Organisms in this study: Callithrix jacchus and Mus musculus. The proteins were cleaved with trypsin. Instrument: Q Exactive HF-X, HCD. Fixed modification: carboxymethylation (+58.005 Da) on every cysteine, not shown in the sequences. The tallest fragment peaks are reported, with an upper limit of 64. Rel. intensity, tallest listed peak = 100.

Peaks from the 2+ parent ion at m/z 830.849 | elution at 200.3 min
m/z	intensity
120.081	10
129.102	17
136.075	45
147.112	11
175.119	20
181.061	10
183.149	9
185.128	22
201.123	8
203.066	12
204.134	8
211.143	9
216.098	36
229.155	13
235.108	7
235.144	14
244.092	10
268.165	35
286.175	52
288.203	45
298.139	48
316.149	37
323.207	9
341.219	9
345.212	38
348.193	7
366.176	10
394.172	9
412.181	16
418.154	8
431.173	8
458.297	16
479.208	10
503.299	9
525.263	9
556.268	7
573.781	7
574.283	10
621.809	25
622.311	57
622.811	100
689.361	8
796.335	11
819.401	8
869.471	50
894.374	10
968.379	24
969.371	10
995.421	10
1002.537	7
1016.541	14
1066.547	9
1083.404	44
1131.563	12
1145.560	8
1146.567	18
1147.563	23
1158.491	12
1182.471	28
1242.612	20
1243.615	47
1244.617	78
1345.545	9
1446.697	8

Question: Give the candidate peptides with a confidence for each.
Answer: DSLYVDGDCTMDIR (99%)

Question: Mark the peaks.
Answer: imm Y at 136.075, y1 at 175.119, b2 at 203.066, y2 at 288.203, b3-H2O at 298.139, b3 at 316.149, b4 at 479.208, y6 at 796.335, y8 at 968.379, y9 at 1083.404, y10 at 1182.471, y11 at 1345.545

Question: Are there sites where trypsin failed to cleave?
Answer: Zero.